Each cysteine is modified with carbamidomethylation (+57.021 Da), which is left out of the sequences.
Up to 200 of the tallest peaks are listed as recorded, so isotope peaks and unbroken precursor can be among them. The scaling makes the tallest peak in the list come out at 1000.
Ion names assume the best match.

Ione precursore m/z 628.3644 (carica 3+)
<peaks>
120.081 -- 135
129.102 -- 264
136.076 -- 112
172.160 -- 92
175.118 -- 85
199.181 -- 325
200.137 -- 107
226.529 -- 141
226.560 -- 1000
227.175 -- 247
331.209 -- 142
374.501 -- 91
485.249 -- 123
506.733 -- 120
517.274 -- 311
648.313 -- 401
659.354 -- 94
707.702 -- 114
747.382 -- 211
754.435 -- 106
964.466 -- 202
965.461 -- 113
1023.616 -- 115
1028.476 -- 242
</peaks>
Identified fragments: 175.118 [y1 +R], 331.209 [y3 +VG], 517.274 [y5 +GE], 648.313 [y6 +M], 747.382 [y7 +V], 200.137 [b2 +AK], 1023.616 [b10]
Hits:
#1 AKPSQVVLSLLVMGEVGR, 0.90
Modifications: none
Molecular formula: C83H147N23O24S
Theoretical neutral mass: 1882.0710 Da
Precursor error: +0.2 ppm
Share of listed intensity explained: 28%
Measured neutral mass: 1882.071 Da
Residues the ladder does not order: A1-K2, P3-L10, G14-E15, V16-G17

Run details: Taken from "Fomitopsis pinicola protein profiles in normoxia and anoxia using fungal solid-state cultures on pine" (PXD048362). Sample: Fomitopsis pinicola. enzyme=trypsin. MS instrument: Orbitrap Exploris 480.